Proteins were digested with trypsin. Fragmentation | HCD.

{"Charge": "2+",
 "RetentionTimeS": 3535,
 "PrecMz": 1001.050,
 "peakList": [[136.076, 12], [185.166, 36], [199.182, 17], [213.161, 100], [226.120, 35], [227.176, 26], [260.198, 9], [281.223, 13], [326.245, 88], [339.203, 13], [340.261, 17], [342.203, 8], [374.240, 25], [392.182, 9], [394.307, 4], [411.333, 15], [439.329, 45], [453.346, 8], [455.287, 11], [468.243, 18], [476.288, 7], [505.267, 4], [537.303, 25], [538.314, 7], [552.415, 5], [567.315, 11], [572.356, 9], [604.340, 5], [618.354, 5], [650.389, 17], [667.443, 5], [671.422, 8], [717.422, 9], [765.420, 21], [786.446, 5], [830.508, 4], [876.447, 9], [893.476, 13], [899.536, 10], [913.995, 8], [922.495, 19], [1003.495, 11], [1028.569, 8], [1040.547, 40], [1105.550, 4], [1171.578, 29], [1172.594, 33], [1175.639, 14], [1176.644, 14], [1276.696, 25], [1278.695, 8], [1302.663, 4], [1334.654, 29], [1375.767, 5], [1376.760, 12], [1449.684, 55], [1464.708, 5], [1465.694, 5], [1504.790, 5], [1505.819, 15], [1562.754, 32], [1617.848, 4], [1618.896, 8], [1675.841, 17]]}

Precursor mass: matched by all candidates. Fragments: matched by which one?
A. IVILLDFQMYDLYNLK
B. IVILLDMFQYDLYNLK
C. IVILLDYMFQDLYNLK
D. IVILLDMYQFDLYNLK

C

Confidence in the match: 0.99
Peak assignments:
260.198  y2 +LK
374.240  y3 +N
537.303  y4 +Y
650.389  y5 +L
765.420  y6 +D
893.476  y7 +Q
1040.547  y8 +F
1171.578  y9 +M
1334.654  y10 +Y
1449.684  y11 +D
1562.754  y12 +L
1675.841  y13 +L
213.161  b2 +IV
326.245  b3 +I
439.329  b4 +L
552.415  b5 +L
667.443  b6 +D
830.508  b7 +Y
876.447  y7-NH3
185.166  a2
411.333  a4
199.182  int IL-CO
227.176  int IL
340.261  int ILL
342.203  int LLD
392.182  int LDY
455.287  int ILLD
505.267  int LLDY
136.076  immonium Y